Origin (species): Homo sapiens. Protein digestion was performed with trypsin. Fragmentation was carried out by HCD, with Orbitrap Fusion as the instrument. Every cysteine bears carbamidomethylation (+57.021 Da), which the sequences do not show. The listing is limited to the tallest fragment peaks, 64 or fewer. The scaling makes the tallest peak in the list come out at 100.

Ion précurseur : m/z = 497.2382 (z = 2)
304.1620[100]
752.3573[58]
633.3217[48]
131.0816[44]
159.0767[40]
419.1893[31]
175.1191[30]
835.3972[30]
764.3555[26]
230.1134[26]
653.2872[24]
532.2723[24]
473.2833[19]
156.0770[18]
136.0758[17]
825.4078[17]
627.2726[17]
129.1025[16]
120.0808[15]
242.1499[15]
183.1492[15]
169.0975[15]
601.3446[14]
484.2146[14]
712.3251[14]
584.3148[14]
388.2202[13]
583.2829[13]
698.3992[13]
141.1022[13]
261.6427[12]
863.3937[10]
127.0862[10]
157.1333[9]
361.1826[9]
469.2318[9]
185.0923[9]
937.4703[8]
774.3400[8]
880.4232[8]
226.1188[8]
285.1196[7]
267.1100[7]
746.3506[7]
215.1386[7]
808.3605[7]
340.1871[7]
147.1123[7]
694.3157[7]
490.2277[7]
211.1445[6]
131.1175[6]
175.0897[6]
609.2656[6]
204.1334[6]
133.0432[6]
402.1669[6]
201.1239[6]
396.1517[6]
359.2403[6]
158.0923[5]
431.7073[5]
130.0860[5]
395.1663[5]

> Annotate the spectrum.
mz,ion
175.1191,y1
304.1620,y2
419.1893,y3
532.2723,y4
633.3217,y5
764.3555,y6
835.3972,y7
159.0767,b2
230.1134,b3
158.0923,y1-NH3
402.1669,y3-NH3
746.3506,y6-H2O
131.0816,a2
215.1386,int TL

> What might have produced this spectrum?
SAAMTLN[Deamidated]ER
Conf.: almost certain

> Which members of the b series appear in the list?
b2 and b3.

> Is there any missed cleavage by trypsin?
No site was missed.

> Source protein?
Bcl-2-associated transcription factor 1 (BCLAF1, Q9NYF8), residues 623 to 631.

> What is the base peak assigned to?
m/z 304.1620 is identified as y2, representing the last 2 residues (ER), charge 1+.